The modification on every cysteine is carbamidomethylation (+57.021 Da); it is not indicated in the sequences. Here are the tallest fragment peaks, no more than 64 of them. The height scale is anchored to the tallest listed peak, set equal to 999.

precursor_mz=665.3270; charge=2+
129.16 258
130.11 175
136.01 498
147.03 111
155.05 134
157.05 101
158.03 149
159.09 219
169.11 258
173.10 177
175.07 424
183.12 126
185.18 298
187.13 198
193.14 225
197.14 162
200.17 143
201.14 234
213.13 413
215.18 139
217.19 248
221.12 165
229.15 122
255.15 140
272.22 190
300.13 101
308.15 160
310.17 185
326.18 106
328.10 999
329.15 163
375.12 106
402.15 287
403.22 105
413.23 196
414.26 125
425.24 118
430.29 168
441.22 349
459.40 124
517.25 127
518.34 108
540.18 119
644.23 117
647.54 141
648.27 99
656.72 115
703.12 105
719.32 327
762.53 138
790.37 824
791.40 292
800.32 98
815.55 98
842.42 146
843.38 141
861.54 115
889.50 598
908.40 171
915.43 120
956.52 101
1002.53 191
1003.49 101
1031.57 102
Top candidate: DPDLVAAMDQVR
Conf.: 99%
Matched intensity: 46%
Bonds covered: 9 of 11
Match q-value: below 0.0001
Source protein: Isoleucine--tRNA ligase (ileS, A0QX46)
Protein positions: 806-817
Observed mass: 1328.639 Da
Marked peaks: 175.07 -> y1, 402.15 -> y3, 517.25 -> y4, 648.27 -> y5, 719.32 -> y6, 790.37 -> y7, 889.50 -> y8, 1002.53 -> y9, 213.13 -> b2, 328.10 -> b3, 441.22 -> b4, 540.18 -> b5, 310.17 -> b3-H2O, 185.18 -> a2, 300.13 -> a3, 413.23 -> a4, 403.22 -> y3 isotope, 791.40 -> y7 isotope, 1003.49 -> y9 isotope

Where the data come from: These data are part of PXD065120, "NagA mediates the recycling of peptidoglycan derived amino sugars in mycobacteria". The sample was sourced from Mycolicibacterium smegmatis. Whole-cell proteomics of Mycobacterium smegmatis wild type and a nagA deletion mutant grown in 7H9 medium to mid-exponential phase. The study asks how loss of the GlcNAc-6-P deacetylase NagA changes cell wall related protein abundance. Recorded for this sample: material: whole cells; medium: Middlebrook 7H9; time: mid-exponential phase (OD600 0.8); genotype: wild type. Proteolysis: trypsin. Measurements were performed with Orbitrap Fusion as the instrument. Fragments were measured at unit resolution, so match them within 0.5 m/z.